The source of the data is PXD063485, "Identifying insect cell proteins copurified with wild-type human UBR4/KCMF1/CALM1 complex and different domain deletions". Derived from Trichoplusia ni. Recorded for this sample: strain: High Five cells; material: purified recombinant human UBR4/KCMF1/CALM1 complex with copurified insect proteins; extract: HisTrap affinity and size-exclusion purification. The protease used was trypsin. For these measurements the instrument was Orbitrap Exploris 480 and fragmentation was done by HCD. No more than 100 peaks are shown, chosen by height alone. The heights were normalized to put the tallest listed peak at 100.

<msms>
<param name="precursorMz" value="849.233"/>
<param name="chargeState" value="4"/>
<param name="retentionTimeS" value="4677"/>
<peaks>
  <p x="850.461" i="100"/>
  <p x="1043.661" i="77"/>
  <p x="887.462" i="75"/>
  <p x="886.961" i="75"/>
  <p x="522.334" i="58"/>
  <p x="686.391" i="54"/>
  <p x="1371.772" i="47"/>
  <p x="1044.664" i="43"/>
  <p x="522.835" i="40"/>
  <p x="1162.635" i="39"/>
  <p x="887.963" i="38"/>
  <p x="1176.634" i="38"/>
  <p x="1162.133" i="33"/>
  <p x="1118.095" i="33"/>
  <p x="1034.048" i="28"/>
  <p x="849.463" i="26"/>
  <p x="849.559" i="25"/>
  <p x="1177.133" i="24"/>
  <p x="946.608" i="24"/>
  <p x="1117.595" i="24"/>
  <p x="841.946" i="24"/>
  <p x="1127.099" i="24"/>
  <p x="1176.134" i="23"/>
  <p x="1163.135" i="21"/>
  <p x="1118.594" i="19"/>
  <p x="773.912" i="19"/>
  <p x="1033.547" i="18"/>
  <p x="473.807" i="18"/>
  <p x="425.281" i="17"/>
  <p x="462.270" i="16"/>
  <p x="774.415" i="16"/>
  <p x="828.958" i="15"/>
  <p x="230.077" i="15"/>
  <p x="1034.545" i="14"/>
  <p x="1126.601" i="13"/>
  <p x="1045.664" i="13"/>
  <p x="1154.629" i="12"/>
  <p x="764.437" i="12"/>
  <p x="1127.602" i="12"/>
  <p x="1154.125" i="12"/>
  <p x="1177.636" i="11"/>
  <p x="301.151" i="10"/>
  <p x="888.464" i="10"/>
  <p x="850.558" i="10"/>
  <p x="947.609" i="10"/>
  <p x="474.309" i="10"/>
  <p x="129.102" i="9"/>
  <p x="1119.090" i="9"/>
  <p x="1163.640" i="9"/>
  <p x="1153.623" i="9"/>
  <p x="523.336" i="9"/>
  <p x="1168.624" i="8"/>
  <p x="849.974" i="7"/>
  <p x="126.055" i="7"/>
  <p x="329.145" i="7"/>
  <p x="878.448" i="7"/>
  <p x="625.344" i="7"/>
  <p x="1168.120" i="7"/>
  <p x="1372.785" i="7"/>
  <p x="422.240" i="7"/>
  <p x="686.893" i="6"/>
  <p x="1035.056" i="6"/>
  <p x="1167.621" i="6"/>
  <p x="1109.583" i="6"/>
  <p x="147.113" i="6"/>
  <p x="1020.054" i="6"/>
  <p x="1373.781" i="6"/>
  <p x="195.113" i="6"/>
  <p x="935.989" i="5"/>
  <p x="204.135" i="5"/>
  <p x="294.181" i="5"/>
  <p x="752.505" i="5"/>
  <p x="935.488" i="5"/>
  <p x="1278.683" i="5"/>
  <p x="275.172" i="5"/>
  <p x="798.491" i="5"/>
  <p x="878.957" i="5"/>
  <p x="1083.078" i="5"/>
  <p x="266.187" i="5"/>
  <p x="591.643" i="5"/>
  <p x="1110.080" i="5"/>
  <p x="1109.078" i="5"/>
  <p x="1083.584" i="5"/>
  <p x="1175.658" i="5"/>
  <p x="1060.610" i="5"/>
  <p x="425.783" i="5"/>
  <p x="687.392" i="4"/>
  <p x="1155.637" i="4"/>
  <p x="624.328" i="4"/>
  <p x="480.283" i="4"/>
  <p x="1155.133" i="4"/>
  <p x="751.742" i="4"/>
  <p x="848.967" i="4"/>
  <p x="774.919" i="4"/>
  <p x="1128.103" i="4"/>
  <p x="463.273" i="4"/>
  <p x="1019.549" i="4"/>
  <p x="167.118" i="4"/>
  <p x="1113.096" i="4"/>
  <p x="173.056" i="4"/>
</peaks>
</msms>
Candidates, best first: no peptide assigned